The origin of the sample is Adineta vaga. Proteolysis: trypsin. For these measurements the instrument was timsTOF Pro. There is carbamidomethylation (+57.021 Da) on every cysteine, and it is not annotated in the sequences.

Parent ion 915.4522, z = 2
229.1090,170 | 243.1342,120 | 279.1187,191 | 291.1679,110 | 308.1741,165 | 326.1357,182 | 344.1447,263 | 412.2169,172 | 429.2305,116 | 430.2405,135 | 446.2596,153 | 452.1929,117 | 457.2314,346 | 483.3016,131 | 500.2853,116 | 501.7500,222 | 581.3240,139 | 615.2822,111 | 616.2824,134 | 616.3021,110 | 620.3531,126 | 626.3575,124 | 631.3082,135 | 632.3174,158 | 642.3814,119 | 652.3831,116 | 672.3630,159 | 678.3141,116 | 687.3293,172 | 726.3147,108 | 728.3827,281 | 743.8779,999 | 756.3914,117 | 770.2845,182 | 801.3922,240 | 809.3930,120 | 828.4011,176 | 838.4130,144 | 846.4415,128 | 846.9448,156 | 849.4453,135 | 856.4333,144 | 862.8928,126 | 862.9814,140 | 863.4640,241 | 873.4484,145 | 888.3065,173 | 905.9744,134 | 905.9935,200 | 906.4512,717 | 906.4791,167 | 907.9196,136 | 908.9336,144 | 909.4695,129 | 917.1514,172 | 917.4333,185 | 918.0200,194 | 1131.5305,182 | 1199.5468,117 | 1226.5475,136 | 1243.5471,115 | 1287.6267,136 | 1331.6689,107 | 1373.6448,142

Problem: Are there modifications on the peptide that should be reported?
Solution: No, none to report.

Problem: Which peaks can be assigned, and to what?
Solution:
m/z 632.3174: y5
m/z 873.4484: y7 +LQ
m/z 501.7500: y8^2 +E
m/z 1131.5305: y9 +E
m/z 1373.6448: y11 +LE
m/z 687.3293: y11^2
m/z 743.8779: y12^2 +L
m/z 801.3922: y13^2 +D
m/z 344.1447: b3 +EVD
m/z 457.2314: b4 +L
m/z 828.4011: b7 +LEE
m/z 615.2822: y5-NH3
m/z 856.4333: y7-NH3
m/z 1243.5471: y10-NH3
m/z 326.1357: b3-H2O
m/z 429.2305: a4
m/z 906.4512: p-H2O^2

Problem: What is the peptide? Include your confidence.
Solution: EVDLLEEELQGERDR (confidence 0.99)

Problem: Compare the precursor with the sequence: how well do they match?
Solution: m/z (calc) = 915.4474; error = +5.2 ppm.

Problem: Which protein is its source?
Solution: Tropomyosin (EDS130_LOCUS19065, A0A814MSA9, Adineta ricciae), residues 258 to 272; it is shared, with other genes numbering 1.